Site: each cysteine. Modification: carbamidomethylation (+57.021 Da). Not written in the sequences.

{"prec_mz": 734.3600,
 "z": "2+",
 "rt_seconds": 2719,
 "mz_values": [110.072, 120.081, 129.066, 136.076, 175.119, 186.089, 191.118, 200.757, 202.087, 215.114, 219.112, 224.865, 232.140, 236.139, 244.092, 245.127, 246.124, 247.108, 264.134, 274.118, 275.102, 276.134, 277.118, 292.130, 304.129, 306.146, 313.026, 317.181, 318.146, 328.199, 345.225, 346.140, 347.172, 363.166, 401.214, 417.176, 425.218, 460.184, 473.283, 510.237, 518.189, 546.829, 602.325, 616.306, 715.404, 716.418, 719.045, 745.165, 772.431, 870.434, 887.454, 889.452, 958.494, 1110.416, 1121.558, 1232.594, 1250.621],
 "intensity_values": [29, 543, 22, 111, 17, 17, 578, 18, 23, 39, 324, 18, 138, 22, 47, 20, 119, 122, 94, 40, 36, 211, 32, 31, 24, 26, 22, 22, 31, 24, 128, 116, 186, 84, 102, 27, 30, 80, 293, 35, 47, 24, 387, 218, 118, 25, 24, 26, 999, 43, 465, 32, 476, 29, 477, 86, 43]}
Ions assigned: 232.140: y2 +RG; 345.225: y3 +L; 473.283: y4 +Q; 602.325: y5 +E; 715.404: y6 +L; 772.431: y7 +G; 887.454: y8 +D; 958.494: y9 +A; 1121.558: y10 +Y; 219.112: b2 +AF; 347.172: b3 +Q; 510.237: b4 +Y; 215.114: y2-NH3; 328.199: y3-NH3; 870.434: y8-NH3; 1232.594: y11-NH3; 616.306: y11-H2O^2; 191.118: a2; 244.092: int ADG; 264.134: int QY-CO; 276.134: int FQ; 292.130: int QY; 363.166: int QYA; 120.081: imm F; 136.076: imm Y
Top candidate: AFQYADGLEQLRG
Estimated confidence: probable, 90%
Modifications: none; Calculated mass: 1466.7154 Da; Precursor mass error: -6.8 ppm; Share of listed intensity explained: 83%; Bonds covered: 10 of 12; Organism: Homo sapiens; Stretches of unproven order: A1-F2, R12-G13

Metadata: The sample is from Homo sapiens. MS/MS fragmentation: HCD.